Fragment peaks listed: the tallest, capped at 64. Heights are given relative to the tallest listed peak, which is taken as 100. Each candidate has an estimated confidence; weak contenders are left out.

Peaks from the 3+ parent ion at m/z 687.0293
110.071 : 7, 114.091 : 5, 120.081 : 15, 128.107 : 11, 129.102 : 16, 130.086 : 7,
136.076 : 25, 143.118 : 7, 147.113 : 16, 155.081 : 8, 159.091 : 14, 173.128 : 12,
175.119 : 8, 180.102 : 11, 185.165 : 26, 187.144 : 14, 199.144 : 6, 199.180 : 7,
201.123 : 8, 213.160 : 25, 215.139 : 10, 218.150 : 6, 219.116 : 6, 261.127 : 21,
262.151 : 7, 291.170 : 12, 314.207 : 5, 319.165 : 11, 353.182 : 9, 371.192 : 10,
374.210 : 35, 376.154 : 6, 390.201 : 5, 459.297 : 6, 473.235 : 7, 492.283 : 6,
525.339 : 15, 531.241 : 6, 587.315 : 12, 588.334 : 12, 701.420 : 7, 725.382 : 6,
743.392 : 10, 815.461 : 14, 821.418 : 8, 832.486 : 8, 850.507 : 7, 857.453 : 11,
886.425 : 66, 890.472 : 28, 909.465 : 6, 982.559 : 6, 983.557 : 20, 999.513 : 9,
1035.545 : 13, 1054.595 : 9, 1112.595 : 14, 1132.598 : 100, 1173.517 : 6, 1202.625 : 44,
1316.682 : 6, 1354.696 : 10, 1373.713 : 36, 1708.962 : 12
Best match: VLTLSNDPSPGYNIEQLAK (0.99)
Chemical formula: C91H147N23O31
Precursor mass error: +1.3 ppm
Explained intensity: 36%
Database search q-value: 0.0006
Identified fragments:
* 1132.598 = y10
* 185.165 = a2
* 213.160 = b2
* 136.076 = immonium Y
* 147.113 = y1
* 129.102 = y1-H2O
* 815.461 = y7
* 1035.545 = y9
* 588.334 = y5
* 743.392 = b7
* 371.192 = int(IEQ)
* 353.182 = int(IEQ-H2O)
* 201.123 = y2-NH3
* 701.420 = y6
* 130.086 = y1-NH3
* 459.297 = y4
* 218.150 = y2
* 909.465 = b9-H2O
* 725.382 = b7-H2O
* 1316.682 = y12
* 314.207 = b3

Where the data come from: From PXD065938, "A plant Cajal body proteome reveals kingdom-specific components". Sample from Nicotiana benthamiana. The study isolates plant Cajal bodies from Nicotiana benthamiana leaves by fluorescence-activated nuclei and particle sorting of coilin-GFP-labelled particles and profiles them by label-free proteomics against nuclear input and negative-control samples. TurboID proximity labelling with Cajal body proteins as baits, against free TurboID, complements the isolated proteome. The deposited runs are search-engine peak list partitions, each pooling spectra from all samples of one experiment. Sample conditions: material: leaf nuclear fractions and isolated Cajal bodies; extract: fluorescence-activated sorted nuclei and particles, crosslink reversed; method: label-free, Orbitrap Exploris 480, top20 HCD; pooled peak list. Protease: trypsin. Processing: isotope clusters collapsed and converted to charge 1; other peaks left as measured.